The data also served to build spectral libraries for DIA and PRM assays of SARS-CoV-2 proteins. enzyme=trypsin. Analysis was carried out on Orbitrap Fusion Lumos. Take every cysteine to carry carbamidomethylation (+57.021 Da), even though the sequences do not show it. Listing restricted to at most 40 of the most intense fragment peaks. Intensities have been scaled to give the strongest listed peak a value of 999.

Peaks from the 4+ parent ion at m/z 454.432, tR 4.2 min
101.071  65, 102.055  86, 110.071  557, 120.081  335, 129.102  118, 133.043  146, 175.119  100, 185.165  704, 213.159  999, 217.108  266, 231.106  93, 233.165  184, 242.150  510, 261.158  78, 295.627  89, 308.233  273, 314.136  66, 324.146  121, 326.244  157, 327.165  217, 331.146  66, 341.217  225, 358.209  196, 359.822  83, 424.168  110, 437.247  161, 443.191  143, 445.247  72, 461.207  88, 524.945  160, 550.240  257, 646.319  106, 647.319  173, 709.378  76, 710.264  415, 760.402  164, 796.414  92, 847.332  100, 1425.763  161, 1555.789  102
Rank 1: HWHEACFHCSQCR
Confidence: 0.99
PTMs: only the fixed ones
Chemical formula: C75H103N27O21S3
Bonds covered: 8 of 12
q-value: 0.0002
Precursor neutral mass: 1813.699 Da
Residues the ladder does not order: H1-W2, C6-F7, S10-C12
Peak annotations: immonium H 110.071, y5 710.264, immonium F 120.081, y4 550.240, immonium C(cam) 133.043, b3-H2O 443.191, b2 324.146, y6 2+ 424.168, y6 847.332, y1 175.119, b3 2+ 231.106, b4 2+ 295.627, b3 461.207, immonium E 102.055, b5 2+ 331.146, immonium Q 101.071